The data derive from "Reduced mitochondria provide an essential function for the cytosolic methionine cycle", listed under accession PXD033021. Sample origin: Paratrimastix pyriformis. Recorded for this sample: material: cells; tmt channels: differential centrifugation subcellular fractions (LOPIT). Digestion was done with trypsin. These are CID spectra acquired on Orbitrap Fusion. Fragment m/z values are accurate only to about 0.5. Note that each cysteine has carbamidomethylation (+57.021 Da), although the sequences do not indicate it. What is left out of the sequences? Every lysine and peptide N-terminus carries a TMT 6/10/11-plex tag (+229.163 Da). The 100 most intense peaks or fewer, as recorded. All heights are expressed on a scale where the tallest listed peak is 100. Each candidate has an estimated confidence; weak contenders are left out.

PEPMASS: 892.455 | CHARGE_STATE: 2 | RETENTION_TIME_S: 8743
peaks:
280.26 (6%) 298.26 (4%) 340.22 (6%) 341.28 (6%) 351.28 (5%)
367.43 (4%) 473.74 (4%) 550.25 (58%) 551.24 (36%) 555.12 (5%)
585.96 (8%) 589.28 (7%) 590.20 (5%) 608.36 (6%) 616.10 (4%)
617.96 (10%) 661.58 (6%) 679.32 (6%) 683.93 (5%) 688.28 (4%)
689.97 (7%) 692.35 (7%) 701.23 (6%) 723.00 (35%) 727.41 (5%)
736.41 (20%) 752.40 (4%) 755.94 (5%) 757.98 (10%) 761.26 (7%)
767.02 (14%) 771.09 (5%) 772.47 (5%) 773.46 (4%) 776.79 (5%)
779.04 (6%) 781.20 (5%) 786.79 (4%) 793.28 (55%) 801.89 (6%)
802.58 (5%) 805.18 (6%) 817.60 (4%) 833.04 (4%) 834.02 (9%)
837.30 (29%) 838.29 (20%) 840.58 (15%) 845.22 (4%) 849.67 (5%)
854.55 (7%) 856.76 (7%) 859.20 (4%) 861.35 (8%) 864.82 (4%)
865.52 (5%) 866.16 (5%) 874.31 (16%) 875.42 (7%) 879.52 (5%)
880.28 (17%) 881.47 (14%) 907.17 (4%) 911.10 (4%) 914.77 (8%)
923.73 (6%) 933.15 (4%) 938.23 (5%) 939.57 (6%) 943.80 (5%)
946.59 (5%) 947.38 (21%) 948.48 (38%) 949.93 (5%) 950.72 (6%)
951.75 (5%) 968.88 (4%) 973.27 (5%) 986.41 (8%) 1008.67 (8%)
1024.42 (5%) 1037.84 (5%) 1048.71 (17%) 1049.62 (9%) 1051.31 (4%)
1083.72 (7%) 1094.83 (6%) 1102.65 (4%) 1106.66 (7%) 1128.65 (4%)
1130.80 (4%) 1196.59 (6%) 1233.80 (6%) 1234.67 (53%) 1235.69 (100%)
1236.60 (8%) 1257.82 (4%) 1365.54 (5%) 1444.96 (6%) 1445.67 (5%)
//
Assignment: DMLTSGITGEPLSAY (prob. 99%)
PTMs: only the fixed ones; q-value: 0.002; From protein: DNA-directed RNA polymerase subunit beta (PAPYR_2188, A0ABQ8USS4); Protein positions: 976-990; Observed mass: 1782.895 Da; Cleavage: one end was not made by the enzyme; Order not fixed by the main ion series: D1-L3, T4-I7, P11-L12, S13-Y15
Peak annotations: y3 (340.22) | y5 (550.25) | b3 (589.28) | y6 (679.32) | y7 (736.41) | y8 (837.30) | y8 isotope (838.29) | b7 (947.38) | b8 (1048.71) | b8 isotope (1049.62) | b10 (1234.67)